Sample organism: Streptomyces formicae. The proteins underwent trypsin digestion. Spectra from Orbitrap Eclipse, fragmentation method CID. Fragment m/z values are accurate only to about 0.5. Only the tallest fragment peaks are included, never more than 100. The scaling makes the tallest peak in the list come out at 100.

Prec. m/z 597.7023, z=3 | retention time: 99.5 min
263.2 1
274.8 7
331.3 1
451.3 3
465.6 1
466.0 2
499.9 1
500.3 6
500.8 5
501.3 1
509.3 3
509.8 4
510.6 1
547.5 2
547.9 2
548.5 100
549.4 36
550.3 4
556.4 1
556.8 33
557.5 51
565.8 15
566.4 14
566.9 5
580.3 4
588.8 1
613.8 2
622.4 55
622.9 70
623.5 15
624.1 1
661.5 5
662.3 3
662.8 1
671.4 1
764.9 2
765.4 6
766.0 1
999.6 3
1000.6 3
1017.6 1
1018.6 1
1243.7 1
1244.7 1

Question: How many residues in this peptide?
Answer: A total of 10 residues.

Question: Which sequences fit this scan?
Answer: (tmtpro)-YSYLVSLLPK(tmtpro)
Est. probability: 0.99

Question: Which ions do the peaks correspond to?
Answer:
274.8: y2 2+
451.3: y1
500.3: b6-H2O 2+
509.3: b6 2+
548.5: y2
549.4: y2 isotope
556.8: b7-H2O 2+
565.8: b7 2+
622.4: b8 2+
661.5: y3
999.6: b6-H2O
1243.7: b8